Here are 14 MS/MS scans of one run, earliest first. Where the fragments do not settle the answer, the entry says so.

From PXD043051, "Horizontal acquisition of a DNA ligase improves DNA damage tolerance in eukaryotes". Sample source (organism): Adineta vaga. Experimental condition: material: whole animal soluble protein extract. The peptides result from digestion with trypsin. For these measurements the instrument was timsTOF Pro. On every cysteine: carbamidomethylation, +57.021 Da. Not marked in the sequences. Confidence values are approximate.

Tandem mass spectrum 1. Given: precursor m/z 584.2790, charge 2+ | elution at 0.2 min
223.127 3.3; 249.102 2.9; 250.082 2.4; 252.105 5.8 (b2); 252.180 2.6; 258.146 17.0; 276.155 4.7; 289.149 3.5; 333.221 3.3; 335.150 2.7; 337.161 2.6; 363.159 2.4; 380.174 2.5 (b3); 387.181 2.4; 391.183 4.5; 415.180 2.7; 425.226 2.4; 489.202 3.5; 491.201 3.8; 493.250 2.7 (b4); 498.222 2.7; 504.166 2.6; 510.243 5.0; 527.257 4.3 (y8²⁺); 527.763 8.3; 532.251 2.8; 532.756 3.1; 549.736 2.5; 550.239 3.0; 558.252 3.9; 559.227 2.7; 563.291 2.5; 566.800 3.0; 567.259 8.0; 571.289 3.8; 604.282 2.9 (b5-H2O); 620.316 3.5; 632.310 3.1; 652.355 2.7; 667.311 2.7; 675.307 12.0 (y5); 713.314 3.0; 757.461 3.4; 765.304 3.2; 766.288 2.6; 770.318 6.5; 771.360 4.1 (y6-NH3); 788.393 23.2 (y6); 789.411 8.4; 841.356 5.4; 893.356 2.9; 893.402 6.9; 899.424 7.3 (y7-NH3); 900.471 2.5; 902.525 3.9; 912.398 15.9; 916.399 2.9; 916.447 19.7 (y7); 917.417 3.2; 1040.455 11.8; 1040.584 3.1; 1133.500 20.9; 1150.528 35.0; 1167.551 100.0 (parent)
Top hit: NHQIENEQR (prob. 70%); else another sequence or form (prob. 30%)
Observed mass: 1166.543 Da

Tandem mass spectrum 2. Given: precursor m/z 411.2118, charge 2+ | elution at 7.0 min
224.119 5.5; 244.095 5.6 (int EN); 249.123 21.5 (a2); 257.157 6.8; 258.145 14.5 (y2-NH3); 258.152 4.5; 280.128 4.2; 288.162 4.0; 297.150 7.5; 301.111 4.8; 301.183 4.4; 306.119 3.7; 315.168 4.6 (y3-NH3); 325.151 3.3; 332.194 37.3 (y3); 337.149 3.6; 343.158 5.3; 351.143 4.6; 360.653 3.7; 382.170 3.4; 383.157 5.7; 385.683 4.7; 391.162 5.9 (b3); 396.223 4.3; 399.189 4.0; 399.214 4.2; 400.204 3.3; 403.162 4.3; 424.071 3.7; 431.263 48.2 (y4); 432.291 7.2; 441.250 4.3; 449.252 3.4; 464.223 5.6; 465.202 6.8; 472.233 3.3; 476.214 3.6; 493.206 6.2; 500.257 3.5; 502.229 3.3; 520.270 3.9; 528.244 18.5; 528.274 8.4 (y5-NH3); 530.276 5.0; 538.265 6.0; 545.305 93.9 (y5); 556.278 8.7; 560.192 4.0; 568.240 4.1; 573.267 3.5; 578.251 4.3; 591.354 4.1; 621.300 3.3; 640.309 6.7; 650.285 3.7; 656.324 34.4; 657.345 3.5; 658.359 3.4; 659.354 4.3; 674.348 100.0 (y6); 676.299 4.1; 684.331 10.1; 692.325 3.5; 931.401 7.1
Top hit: FENVGQK (prob. 75%); else another sequence or form (prob. 25%)
Observed mass: 820.409 Da

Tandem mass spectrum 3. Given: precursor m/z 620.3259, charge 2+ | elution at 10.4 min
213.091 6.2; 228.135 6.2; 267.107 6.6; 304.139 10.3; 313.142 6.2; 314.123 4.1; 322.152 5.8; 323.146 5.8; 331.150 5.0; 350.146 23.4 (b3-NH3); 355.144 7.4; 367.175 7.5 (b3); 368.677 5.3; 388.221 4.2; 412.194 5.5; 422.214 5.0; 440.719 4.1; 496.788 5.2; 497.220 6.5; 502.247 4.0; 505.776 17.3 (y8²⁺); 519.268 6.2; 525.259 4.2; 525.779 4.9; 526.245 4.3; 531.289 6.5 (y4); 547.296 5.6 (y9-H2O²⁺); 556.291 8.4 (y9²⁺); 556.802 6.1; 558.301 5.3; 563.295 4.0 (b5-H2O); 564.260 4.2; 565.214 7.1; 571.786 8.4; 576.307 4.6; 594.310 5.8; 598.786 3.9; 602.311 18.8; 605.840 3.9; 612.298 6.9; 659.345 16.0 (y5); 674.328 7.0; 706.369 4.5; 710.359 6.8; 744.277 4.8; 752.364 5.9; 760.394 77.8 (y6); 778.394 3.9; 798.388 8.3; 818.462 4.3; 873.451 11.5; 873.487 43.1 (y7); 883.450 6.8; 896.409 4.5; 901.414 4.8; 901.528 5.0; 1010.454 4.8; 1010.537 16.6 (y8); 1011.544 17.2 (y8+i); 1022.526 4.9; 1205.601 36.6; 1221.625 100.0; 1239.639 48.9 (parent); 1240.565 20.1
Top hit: QTHLTQLNER (prob. 98%)
Modified residues: none
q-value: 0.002
Observed mass: 1238.637 Da
Residues whose order the peaks leave open: L7-R10

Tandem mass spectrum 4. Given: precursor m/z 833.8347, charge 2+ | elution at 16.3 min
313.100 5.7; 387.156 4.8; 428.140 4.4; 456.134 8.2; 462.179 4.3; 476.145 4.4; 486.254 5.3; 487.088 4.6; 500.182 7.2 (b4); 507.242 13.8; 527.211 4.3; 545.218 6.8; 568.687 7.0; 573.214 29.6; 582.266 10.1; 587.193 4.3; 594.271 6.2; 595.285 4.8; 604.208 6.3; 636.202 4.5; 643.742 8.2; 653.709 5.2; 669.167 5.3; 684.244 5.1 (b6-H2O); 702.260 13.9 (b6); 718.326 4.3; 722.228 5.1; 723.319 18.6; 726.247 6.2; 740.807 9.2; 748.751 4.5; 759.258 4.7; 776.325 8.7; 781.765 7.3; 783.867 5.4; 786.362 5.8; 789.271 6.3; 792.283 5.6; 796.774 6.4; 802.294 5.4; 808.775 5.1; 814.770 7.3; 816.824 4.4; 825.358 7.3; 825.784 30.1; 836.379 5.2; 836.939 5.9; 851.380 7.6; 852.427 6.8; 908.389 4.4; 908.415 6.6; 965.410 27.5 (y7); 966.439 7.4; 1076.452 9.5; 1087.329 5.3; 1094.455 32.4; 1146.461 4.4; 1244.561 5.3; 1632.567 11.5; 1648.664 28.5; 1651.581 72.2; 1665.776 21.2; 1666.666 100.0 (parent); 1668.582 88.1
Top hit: CPNQSDDELWCSR (prob. 35%); else another sequence or form (prob. 65%)
Observed mass: 1665.655 Da

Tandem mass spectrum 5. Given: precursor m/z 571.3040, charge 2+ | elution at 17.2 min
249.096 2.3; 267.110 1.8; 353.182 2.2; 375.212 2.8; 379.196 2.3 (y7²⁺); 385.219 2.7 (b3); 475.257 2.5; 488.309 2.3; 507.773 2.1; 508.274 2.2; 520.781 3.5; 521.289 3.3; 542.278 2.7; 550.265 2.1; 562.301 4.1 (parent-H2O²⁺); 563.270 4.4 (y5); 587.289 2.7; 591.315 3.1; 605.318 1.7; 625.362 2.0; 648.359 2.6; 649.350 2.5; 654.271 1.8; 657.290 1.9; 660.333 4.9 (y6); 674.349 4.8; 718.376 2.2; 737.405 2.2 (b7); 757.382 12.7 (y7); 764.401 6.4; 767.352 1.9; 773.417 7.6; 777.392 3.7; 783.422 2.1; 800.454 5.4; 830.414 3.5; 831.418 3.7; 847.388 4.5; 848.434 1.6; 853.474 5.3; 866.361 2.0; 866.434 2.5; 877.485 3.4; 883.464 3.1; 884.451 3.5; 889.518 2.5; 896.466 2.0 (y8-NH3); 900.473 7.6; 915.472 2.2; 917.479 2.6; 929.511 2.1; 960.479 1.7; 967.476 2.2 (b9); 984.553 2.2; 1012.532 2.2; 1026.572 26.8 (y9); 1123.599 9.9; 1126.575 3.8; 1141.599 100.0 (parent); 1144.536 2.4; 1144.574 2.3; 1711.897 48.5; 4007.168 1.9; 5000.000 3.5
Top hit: DLRPPGTTER (prob. 90%)
Modified residues: none
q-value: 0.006
Observed mass: 1140.593 Da
Residues whose order the peaks leave open: L2-R3, G6-T7, T8-E9

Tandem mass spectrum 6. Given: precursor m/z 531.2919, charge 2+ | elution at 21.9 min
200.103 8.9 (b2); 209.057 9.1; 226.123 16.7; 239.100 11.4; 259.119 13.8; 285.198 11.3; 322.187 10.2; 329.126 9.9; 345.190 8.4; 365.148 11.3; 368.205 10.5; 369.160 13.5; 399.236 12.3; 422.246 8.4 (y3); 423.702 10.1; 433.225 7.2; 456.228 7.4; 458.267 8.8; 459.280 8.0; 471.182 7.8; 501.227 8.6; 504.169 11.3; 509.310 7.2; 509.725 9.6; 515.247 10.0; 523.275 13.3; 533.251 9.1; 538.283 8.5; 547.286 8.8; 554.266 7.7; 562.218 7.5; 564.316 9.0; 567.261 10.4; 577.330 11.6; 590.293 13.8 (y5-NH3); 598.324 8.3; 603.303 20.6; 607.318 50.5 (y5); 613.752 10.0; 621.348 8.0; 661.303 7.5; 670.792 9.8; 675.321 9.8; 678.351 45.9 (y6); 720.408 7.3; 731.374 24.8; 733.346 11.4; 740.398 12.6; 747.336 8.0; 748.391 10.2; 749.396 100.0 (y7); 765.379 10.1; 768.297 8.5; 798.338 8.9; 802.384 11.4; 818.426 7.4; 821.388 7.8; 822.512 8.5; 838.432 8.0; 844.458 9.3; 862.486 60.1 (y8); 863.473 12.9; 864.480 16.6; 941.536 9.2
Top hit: AQIAAANQFK (prob. 85%); else another sequence or form (prob. 15%)
Modified residues: none
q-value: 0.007
Observed mass: 1060.569 Da
Residues whose order the peaks leave open: A1-Q2, A6-N7, Q8-K10

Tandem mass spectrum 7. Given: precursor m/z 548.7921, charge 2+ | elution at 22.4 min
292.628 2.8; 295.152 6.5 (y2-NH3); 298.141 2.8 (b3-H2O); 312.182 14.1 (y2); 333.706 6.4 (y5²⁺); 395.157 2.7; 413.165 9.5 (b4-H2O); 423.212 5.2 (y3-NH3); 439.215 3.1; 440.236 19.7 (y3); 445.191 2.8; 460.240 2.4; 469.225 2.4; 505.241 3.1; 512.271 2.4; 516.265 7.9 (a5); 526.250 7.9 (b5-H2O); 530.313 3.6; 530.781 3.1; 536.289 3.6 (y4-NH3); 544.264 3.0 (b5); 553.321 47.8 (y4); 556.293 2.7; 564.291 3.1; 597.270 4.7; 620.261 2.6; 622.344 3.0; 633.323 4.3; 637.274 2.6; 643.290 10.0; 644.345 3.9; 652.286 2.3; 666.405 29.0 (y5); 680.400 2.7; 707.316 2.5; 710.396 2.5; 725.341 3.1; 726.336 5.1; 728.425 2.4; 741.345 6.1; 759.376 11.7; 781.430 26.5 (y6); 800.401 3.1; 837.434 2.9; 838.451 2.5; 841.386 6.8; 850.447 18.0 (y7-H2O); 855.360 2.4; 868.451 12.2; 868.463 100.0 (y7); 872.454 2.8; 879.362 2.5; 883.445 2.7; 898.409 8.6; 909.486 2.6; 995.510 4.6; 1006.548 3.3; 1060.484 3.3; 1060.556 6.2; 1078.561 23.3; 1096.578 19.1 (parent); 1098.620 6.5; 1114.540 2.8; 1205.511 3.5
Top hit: EVSDIIQHR (prob. 99%)
Modified residues: none
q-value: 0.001
Observed mass: 1095.570 Da
Residues whose order the peaks leave open: E1-V2, H8-R9

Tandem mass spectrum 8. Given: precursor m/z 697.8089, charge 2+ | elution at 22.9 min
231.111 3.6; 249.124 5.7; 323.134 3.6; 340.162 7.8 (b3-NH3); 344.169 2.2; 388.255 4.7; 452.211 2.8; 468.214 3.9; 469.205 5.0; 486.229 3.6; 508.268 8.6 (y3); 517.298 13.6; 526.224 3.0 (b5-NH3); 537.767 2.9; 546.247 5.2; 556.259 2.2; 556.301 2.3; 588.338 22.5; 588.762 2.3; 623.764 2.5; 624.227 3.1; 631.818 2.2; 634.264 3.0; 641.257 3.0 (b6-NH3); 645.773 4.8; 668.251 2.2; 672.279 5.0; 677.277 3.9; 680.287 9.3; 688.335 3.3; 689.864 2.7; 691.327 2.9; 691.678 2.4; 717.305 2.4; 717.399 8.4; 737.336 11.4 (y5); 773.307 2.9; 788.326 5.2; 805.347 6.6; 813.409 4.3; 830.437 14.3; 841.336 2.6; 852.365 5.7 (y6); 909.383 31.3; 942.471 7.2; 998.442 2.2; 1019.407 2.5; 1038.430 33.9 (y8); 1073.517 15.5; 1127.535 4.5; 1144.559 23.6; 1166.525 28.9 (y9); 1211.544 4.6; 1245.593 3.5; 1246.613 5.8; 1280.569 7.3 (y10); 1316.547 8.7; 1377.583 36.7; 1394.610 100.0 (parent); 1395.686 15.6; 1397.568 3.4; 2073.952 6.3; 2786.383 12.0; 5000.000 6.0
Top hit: NNKDADNDWFR (prob. 95%)
Modified residues: none
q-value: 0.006
Observed mass: 1393.603 Da
Residues whose order the peaks leave open: D4-A5, N7-D8, W9-R11

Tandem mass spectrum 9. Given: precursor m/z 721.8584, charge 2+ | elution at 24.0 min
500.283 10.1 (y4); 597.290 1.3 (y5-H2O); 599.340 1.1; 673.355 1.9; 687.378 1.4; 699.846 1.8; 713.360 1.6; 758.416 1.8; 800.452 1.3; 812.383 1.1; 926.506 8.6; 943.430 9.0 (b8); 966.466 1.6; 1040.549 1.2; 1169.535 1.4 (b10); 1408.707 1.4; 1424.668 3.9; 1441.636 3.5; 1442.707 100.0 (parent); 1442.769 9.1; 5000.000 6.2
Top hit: TVMNPERDPEVR (prob. 60%); else another sequence or form (prob. 40%)
Observed mass: 1441.702 Da

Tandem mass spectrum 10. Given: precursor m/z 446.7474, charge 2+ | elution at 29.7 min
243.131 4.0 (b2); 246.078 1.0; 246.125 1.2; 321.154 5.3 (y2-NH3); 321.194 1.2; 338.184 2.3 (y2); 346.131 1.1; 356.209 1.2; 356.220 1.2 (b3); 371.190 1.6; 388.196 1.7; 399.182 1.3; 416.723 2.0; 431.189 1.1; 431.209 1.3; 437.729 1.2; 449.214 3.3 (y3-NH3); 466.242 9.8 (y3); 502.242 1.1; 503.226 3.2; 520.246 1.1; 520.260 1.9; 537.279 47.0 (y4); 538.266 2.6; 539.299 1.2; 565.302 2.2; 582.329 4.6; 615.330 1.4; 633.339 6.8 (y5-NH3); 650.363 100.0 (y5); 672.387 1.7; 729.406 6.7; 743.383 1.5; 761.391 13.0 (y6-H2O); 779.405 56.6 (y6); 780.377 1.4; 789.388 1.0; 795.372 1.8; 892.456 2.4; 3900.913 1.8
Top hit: LELAQYR (prob. 85%); else IELAQYR (prob. 10%)
Leucine and isoleucine cannot be told apart here.
Modified residues: none
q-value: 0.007
Observed mass: 891.480 Da
Residues whose order the peaks leave open: Y6-R7

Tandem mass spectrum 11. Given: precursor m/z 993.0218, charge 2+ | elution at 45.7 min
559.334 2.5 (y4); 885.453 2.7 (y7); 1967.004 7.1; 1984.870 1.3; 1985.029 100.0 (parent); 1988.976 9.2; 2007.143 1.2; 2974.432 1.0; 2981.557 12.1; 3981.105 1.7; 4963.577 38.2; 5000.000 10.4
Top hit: VLTLVTQETDNPDLRDR (prob. 60%); else another sequence or form (prob. 40%)
Observed mass: 1984.029 Da

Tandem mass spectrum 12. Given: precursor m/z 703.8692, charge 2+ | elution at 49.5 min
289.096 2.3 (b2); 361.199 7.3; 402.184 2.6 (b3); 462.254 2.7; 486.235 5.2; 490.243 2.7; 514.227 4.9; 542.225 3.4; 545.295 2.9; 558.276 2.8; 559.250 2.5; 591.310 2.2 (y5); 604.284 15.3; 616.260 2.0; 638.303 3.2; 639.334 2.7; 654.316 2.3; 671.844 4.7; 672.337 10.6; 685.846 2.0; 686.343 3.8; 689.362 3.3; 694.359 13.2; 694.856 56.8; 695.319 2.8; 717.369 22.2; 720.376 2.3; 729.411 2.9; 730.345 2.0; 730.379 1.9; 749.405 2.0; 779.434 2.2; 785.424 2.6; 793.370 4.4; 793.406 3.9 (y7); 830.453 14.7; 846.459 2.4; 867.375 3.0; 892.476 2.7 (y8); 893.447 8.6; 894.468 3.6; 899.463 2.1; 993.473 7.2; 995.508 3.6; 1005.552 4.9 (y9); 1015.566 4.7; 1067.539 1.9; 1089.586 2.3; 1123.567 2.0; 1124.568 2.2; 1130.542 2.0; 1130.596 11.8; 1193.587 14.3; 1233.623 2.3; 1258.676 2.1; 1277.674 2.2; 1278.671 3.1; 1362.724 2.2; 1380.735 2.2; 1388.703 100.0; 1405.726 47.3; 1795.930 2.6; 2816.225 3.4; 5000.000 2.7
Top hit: CQILVTTDLTSR (prob. 50%); else another sequence or form (prob. 50%)
Observed mass: 1405.724 Da

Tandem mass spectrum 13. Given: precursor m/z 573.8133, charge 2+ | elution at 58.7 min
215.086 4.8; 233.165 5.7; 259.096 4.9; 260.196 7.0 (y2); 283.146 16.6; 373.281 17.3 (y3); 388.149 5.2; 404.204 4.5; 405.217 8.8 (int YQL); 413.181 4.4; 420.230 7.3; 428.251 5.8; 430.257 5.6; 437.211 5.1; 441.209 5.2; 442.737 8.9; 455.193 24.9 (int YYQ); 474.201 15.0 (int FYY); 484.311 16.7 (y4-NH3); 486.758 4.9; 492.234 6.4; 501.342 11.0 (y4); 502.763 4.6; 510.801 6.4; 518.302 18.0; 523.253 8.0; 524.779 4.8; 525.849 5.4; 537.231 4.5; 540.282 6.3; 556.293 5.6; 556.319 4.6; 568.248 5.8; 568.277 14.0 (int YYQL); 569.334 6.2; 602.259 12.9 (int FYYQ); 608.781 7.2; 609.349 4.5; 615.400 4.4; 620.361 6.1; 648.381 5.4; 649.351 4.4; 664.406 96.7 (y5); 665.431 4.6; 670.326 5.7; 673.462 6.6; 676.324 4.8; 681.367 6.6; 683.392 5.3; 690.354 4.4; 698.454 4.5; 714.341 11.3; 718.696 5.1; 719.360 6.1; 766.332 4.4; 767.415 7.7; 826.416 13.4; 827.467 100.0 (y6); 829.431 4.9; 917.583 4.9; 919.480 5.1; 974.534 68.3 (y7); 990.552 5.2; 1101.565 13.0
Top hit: ATFYYQLLK (prob. 98%)
Modified residues: none
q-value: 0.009
Observed mass: 1145.612 Da
Residues whose order the peaks leave open: A1-T2, L8-K9

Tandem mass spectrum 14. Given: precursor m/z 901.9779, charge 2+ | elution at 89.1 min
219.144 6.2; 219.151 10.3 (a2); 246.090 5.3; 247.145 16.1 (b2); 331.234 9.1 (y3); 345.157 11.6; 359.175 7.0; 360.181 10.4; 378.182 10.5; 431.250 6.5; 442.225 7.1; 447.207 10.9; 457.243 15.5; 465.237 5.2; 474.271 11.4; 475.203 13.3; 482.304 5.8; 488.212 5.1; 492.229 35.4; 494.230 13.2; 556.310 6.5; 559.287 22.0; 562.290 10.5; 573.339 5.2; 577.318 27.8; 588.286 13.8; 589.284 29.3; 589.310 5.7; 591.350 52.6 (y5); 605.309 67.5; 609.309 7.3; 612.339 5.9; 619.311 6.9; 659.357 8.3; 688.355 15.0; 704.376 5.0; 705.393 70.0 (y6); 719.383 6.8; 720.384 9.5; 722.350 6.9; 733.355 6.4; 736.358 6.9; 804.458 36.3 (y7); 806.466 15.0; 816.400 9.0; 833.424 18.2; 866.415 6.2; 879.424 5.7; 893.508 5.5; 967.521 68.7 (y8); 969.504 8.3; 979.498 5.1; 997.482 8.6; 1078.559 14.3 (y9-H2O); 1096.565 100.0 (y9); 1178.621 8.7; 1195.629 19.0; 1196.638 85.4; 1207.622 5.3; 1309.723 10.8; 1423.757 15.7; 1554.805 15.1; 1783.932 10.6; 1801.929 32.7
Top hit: FVM(ox)SIIEYVNPYLAK (prob. 95%)
Modified residues: oxidation on M3
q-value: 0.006
Source protein: Beta-galactosidase (EDS130_LOCUS10806, A0A813XNJ2)
Residues: 161-175
Observed mass: 1801.941 Da
Residues whose order the peaks leave open: F1-V2, M3-I6, P11-Y12, L13-K15